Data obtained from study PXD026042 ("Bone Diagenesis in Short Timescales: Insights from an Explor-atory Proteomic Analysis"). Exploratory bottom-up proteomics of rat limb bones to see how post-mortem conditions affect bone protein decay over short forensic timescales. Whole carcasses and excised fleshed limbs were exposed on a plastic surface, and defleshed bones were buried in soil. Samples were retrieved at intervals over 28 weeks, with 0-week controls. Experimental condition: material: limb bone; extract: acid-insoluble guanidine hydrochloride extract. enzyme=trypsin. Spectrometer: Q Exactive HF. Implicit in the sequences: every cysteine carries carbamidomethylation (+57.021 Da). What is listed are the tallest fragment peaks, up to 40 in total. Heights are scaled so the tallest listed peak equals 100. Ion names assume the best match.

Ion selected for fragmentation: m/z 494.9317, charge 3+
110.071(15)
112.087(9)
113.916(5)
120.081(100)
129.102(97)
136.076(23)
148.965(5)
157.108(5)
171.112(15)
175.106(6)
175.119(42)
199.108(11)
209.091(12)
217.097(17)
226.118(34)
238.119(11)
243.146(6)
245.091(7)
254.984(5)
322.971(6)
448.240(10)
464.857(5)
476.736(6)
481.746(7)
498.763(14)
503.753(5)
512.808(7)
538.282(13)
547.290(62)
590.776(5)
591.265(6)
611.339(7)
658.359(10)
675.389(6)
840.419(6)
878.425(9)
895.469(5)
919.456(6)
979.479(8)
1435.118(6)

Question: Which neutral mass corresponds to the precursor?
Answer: 1481.773 Da, obtained as 3 × (m/z − 1.00728).

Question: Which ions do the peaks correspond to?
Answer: 175.119 y1; 675.389 y6; 895.469 y8; 448.240 y8 2+; 498.763 y9 2+; 547.290 y10 2+; 611.339 y11 2+; 157.108 y1-H2O; 658.359 y6-NH3; 538.282 y10-H2O 2+; 245.091 b2-NH3; 171.112 int PT-CO; 199.108 int PT; 243.146 int NK; 112.087 immonium R-NH3; 120.081 immonium F; 136.076 immonium Y

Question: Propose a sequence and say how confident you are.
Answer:
  FNKPTGYGSSIRR [confident, 99%]

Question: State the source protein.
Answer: Insulin-like growth factor 1 (Igf1, P08025, Rattus norvegicus), residues 73 to 85.

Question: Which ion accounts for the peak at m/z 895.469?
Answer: The ion at m/z 895.469 is y8, corresponding to the last 8 residues (GYGSSIRR), charge 1+.